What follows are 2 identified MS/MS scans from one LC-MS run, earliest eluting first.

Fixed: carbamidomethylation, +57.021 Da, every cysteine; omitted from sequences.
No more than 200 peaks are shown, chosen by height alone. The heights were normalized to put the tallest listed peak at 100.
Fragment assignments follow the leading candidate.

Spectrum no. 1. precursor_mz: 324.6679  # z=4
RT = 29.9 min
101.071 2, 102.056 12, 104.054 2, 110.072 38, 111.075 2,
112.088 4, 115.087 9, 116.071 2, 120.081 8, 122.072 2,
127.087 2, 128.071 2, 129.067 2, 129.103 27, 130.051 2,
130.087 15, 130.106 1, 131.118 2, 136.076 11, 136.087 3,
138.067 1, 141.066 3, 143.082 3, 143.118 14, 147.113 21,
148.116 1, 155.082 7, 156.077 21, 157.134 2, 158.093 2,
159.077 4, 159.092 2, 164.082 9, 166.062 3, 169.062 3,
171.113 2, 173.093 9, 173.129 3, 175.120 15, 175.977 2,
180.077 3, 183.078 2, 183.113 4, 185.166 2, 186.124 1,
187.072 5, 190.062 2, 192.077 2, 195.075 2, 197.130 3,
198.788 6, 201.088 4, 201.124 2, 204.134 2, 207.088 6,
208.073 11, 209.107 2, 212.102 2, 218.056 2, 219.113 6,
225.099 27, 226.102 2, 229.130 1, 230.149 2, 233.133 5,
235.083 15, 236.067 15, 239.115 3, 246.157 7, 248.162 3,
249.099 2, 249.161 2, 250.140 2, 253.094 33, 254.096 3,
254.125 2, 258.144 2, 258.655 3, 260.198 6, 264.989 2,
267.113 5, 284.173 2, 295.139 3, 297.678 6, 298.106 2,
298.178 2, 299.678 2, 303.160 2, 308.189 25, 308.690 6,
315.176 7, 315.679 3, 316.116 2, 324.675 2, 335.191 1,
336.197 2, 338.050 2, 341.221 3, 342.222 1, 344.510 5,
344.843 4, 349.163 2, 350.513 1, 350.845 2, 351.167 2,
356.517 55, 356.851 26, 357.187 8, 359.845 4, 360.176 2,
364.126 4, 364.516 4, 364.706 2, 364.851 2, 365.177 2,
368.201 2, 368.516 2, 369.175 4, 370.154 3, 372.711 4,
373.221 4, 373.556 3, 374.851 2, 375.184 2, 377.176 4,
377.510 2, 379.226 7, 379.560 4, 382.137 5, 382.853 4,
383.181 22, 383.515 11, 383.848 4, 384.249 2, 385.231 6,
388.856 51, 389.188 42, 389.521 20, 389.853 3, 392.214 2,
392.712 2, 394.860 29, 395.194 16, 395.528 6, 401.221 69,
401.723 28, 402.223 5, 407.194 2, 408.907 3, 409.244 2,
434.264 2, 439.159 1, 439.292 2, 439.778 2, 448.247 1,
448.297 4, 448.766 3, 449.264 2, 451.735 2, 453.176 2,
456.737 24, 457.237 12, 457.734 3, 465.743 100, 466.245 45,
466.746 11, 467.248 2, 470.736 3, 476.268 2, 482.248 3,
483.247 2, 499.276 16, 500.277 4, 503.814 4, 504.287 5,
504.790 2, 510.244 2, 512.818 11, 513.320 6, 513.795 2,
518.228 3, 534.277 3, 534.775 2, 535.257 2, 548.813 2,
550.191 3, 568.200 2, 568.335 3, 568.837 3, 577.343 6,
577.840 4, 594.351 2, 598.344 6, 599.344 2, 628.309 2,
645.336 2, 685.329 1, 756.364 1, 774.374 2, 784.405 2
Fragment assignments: y(1) = 175.120, y(2) = 246.157, y(4)^2+ = 258.655, y(5)^2+ = 308.189, y(6)^2+ = 372.711, y(7)^2+ = 401.221, y(8)^2+ = 465.743, y(9)^2+ = 534.277, y(9)^3+ = 356.517, y(10)^3+ = 394.860, y(1)-17 = 158.093, y(2)-17 = 229.130, y(3)-18 = 384.249, y(3)-17 = 385.231, y(4)-17 = 499.276, y(4)-17^2+ = 250.140, y(5)-17 = 598.344, y(5)-17^2+ = 299.678, y(7)-17 = 784.405, y(7)-18^2+ = 392.214, y(7)-17^2+ = 392.712, y(8)-18^2+ = 456.737, a(2) = 201.124, internal EG-28 = 159.077, internal EG-18 = 169.062, internal EG = 187.072, internal N[Deamidated]H-28 = 225.099, internal N[Deamidated]H = 253.094, internal EGE-18 = 298.106, internal EGE = 316.116, internal N[Deamidated]HE-18 = 364.126, internal N[Deamidated]HE = 382.137, internal N[Deamidated]HEG = 439.159, internal HEGE = 453.176, immonium E = 102.056, immonium H = 110.072, immonium R-17 = 112.088, immonium H isotope = 111.075, internal N[Deamidated]H-28 isotope = 226.102, internal N[Deamidated]H isotope = 254.096, y(5)^2+ isotope = 308.690, y(9)^3+ isotope = 356.851, y(9)^3+ 2nd isotope = 357.187, y(10)^3+ isotope = 395.194, y(10)^3+ 2nd isotope = 395.528, y(7)^2+ isotope = 401.723, y(7)^2+ 2nd isotope = 402.223, y(8)-18^2+ isotope = 457.237, y(8)-18^2+ 2nd isotope = 457.734, y(8)^2+ isotope = 466.245, y(8)^2+ 2nd isotope = 466.746, y(8)^2+ 3rd isotope = 467.248, y(4)-17 isotope = 500.277, y(9)^2+ isotope = 534.775, y(5)-17 isotope = 599.344
Leading candidate: IN[Deamidated]HEGEVNRAR
Chance of being right: 0.99
Modified residues: deamidation on N2
Elemental formula: C52H86N20O19
Explained intensity: 51%
Bond coverage: 9 of 10

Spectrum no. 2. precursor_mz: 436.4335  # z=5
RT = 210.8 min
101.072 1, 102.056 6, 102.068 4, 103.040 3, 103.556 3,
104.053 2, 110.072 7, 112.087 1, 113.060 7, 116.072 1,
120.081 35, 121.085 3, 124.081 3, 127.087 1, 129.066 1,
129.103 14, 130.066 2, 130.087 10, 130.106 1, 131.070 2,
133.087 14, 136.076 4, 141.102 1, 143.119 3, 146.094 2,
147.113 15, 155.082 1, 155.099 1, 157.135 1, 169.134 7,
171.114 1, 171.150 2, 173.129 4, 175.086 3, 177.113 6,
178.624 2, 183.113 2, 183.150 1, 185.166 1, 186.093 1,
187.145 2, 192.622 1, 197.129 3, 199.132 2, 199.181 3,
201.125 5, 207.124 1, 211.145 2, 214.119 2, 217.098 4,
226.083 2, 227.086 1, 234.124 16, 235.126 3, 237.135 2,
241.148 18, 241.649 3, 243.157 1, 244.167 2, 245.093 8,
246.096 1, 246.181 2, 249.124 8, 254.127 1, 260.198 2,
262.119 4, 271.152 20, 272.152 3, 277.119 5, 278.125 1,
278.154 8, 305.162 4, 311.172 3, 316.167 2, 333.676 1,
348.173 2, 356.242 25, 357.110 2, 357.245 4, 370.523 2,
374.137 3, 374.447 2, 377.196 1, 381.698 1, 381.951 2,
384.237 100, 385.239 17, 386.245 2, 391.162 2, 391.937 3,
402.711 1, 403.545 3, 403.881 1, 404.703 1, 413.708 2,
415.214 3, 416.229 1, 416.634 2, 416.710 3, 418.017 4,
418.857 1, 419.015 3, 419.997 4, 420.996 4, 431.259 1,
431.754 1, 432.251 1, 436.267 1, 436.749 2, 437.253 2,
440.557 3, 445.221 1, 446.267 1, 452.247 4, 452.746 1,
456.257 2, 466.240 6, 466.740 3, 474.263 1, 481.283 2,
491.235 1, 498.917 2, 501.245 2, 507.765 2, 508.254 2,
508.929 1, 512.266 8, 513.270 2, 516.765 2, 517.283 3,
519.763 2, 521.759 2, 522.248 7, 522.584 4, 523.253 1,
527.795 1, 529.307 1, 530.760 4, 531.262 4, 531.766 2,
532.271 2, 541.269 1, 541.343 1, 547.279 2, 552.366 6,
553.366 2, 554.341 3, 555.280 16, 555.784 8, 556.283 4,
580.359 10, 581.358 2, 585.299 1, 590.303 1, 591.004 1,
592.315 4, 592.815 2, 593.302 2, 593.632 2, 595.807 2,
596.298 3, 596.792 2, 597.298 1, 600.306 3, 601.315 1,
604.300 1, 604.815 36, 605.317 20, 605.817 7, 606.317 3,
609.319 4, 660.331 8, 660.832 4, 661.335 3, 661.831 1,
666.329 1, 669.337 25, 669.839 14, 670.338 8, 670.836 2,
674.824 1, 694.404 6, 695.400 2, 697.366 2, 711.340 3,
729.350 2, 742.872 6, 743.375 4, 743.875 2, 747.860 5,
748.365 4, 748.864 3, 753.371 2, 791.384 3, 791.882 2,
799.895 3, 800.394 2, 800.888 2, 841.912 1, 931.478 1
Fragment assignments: y(1) = 147.113, y(2) = 278.154, y(3) = 415.214, y(4) = 512.266, y(5) = 609.319, y(5)^2+ = 305.162, y(6)^2+ = 333.676, y(7) = 753.371, y(9)^2+ = 519.763, y(10)^2+ = 555.280, y(10)^3+ = 370.523, y(11)^2+ = 604.815, y(11)^3+ = 403.545, y(12)^2+ = 669.337, y(13)^2+ = 742.872, y(14)^2+ = 799.895, b(2) = 271.152, b(3) = 384.237, b(3)^2+ = 192.622, b(4)^2+ = 241.148, b(5) = 580.359, b(6) = 694.404, y(1)-18 = 129.103, y(1)-17 = 130.087, y(11)-18^2+ = 595.807, y(11)-17^2+ = 596.298, y(12)-18^2+ = 660.331, y(14)-17^2+ = 791.384, b(2)-17 = 254.127, a(2) = 243.157, a(3) = 356.242, a(5) = 552.366, internal GP-28 = 127.087, internal VA-28 = 143.119, internal GP = 155.082, internal PV-28 = 169.134, internal VA = 171.114, internal LP-28 = 183.150, internal PV = 197.129, internal LP = 211.145, internal VN = 214.119, internal NF-28 = 234.124, internal FE-28 = 249.124, internal NF = 262.119, internal FE = 277.119, internal PVN = 311.172, internal NFE = 391.162, internal EVAR = 456.257, immonium E = 102.056, immonium M = 104.053, immonium H = 110.072, immonium R-17 = 112.087, immonium F = 120.081, immonium F isotope = 121.085, y(1)-18 isotope = 130.106, internal NF-28 isotope = 235.126, b(4)^2+ isotope = 241.649, internal FE isotope = 278.125, a(3) isotope = 357.245, b(3) isotope = 385.239, b(3) 2nd isotope = 386.245, y(11)^3+ isotope = 403.881, y(4) isotope = 513.270, a(5) isotope = 553.366, y(10)^2+ isotope = 555.784, y(10)^2+ 2nd isotope = 556.283, b(5) isotope = 581.358, y(11)^2+ isotope = 605.317, y(11)^2+ 2nd isotope = 605.817, y(11)^2+ 3rd isotope = 606.317, y(12)-18^2+ isotope = 660.832, y(12)-18^2+ 2nd isotope = 661.335, y(12)-18^2+ 3rd isotope = 661.831, y(12)^2+ isotope = 669.839, y(12)^2+ 2nd isotope = 670.338, y(12)^2+ 3rd isotope = 670.836, y(13)^2+ isotope = 743.375, y(13)^2+ 2nd isotope = 743.875, y(14)-17^2+ isotope = 791.882, y(14)^2+ isotope = 800.394
Leading candidate: RNLPVNFEVARESGPPHMK
Chance of being right: 0.99
Modified residues: none
Elemental formula: C95H152N30O27S
Explained intensity: 68%
Bond coverage: 16 of 18
Protein: Double-stranded RNA-binding protein Staufen homolog 1 (STAU1, O95793)

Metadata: Organism: Homo sapiens. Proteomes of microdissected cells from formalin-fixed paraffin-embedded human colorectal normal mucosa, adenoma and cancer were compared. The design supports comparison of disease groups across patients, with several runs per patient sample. Recorded for this sample: material: colorectal tissue, microdissected cells (FFPE); clinical group: cancer. Cleaved with trypsin. Fragmented by HCD.